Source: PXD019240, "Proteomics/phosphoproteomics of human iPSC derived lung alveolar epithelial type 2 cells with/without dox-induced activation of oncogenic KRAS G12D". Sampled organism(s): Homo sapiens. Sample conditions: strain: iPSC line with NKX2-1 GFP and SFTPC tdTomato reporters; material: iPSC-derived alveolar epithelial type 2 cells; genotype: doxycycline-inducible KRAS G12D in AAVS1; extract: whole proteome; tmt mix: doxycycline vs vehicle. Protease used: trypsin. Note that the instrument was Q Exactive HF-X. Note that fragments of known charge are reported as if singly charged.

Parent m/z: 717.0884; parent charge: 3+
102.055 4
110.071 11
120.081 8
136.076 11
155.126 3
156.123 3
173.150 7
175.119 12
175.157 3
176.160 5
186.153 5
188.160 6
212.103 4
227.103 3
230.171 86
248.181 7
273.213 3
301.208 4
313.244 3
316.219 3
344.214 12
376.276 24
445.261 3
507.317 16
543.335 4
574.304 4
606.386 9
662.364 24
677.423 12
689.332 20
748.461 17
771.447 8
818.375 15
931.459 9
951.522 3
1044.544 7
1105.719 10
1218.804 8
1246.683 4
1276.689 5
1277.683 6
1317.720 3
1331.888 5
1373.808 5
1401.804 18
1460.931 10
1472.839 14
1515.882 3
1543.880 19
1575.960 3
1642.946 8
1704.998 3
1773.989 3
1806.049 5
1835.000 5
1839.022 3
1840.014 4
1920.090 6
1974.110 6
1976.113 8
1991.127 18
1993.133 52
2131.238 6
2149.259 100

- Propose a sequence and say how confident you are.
  1. (+229.16)-NTEDEILK(+229.16)AAVMK(+229.16) - near certain

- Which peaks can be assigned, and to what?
  y1 376.276
y2 507.317
y3 606.386
y4 677.423
y5 748.461
y6 1105.719
y7 1218.804
y8 1331.888
y9 1460.931
y10 1575.960
y11 1704.998
y12 1806.049
b1 344.214
b2 445.261
b3 574.304
b4 689.332
b5 818.375
b6 931.459
b7 1044.544
b8 1401.804
b9 1472.839
b10 1543.880
b11 1642.946
b12 1773.989
a1 316.219
a8 1373.808
a10 1515.882
precursor 2149.259
imm E 102.055
intact tag 230.171

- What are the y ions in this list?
  y1, y2, y3, y4, y5, y6, y7, y8, y9, y10, y11 and y12.

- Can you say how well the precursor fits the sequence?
  Theoretical m/z 717.0884; mass error 0.0 ppm.